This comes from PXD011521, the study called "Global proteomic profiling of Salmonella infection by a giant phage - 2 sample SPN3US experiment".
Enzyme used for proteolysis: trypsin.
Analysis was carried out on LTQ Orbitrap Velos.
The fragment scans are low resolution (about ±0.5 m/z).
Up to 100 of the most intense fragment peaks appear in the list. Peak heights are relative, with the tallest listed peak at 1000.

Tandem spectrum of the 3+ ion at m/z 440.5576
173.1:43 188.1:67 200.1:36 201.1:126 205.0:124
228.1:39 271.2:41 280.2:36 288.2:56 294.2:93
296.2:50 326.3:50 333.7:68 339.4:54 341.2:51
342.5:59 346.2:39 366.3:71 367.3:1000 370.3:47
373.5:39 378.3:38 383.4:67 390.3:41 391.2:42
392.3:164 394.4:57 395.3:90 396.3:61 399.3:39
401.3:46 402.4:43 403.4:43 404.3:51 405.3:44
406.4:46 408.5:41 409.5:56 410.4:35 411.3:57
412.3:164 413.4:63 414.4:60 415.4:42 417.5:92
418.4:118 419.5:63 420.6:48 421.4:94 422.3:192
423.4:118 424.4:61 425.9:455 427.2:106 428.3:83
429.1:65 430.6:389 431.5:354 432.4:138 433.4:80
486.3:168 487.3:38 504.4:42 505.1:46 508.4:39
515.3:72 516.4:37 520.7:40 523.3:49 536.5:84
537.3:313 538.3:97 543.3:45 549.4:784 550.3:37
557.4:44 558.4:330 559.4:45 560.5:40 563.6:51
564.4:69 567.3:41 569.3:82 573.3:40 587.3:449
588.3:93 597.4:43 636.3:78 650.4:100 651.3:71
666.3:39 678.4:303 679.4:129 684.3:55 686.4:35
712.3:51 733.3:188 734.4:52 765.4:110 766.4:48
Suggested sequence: GM(ox)PIATPVFDGAK [0.50]; alternatively GM(ox)PLATPVFDGAK [0.50]
Leucine and isoleucine cannot be told apart here.
Observed mass: 1318.651 Da
Peak identities for the leading candidate: {"205.0": "b2", "294.2": "b6++", "367.3": "y7++", "392.3": "b8++", "486.3": "b5", "487.3": "b5 isotope", "537.3": "y5", "538.3": "y5 isotope", "549.4": "y11-H2O++", "558.4": "y11++", "569.3": "b6-H2O", "587.3": "b6 or b12++", "636.3": "y6", "684.3": "b7", "733.3": "y7", "734.4": "y7 isotope", "765.4": "b8-H2O", "766.4": "b8-H2O isotope"}